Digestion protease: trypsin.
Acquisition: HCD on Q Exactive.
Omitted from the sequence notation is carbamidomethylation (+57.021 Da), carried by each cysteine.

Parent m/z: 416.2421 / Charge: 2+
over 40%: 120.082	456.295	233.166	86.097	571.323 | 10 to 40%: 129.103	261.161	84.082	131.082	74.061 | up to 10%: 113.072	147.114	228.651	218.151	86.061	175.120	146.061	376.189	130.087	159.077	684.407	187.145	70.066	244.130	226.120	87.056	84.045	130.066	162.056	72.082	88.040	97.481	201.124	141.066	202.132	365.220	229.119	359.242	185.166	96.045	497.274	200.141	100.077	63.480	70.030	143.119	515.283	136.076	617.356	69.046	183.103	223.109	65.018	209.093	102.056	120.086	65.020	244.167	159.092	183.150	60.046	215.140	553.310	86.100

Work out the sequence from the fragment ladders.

Precursor: m/z 416.2421; charge: 2+; neutral mass: 830.470 Da.

y ladder, starting at 19.018 for water plus a proton, read from the C-terminus:
y1 175.120: +156.102 = R
y3 359.242: +184.122 = tentatively A + L/I, order unknown
y4 456.295: +97.053 = P
y5 571.323: +115.028 = D
y6 684.407: +113.084 = L/I
Interval from the last y ion to the full peptide (MH+): 147.07 = F

b series read N-terminus first; origin at a proton (1.007):
b2 261.161: +260.154 = tentatively F + L/I, order unknown
b3 376.189: +115.028 = D

Together the steps give FLDP[184.122 Da]R, with each open stretch written as its mass. I and L are not distinguished.

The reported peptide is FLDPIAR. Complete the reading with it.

IA weighs 184.121, for the gap of 184.122.
The whole peptide comes to 830.465 Da, against 830.470 measured.

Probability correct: 90%
Ion assignments:
175.120 y1
359.242 y3
456.295 y4
228.651 y4²⁺
571.323 y5
684.407 y6
261.161 b2
376.189 b3
553.310 y5-H2O
233.166 a2
201.124 int(LD-CO)
229.119 int(LD)
70.066 imm(P)
86.097 imm(L/I)
88.040 imm(D)
120.082 imm(F)